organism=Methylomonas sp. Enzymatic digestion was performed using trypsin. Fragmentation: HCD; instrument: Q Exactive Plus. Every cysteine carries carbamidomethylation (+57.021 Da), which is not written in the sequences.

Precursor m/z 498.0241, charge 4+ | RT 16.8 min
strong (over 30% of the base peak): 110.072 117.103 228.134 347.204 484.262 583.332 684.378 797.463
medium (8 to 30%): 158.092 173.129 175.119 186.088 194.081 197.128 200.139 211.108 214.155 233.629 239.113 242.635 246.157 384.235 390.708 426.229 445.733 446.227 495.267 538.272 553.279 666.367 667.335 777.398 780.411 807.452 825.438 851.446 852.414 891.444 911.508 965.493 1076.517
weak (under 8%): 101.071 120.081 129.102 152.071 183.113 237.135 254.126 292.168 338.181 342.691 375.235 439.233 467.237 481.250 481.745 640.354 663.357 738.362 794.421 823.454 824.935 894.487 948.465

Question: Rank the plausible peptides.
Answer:
1. VQINRPANNANITVHTAR (prob. 99%)

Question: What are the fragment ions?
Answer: 101.071 is Imm-Q | 110.072 is Imm-H | 158.092 is y1-NH3+ | 175.119 is y1+ | 186.088 is AN internal | 200.139 is a2+ | 211.108 is b2-NH3+ | 228.134 is b2+ | 233.629 is y4-H2O++ | 237.135 is VH internal | 239.113 is HT internal | 242.635 is y4++ | 246.157 is y2+ | 292.168 is y5++ | 338.181 is TVH internal | 342.691 is y6++ | 347.204 is y3+ | 384.235 is INR internal | 439.233 is TVHT internal | 467.237 is y4-NH3+ | 484.262 is y4+ | 495.267 is b9-H2O++ | 583.332 is y5+ | 666.367 is y6-H2O+ | 684.378 is y6+ | 797.463 is y7+ | 824.935 is y15++ | 825.438 is y15++ 13C | 894.487 is y8-NH3+ | 911.508 is y8+

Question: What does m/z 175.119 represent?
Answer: The ion observed at m/z 175.119 is y1+. It represents the last residue (R), charge 1+.

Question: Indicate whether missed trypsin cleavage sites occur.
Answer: No missed cleavages.

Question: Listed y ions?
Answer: y1, y2, y3, y4, y5, y6, y7, y8 and y15.

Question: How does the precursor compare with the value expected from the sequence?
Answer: The error is +0.4 ppm, given a calculated m/z of 498.0239.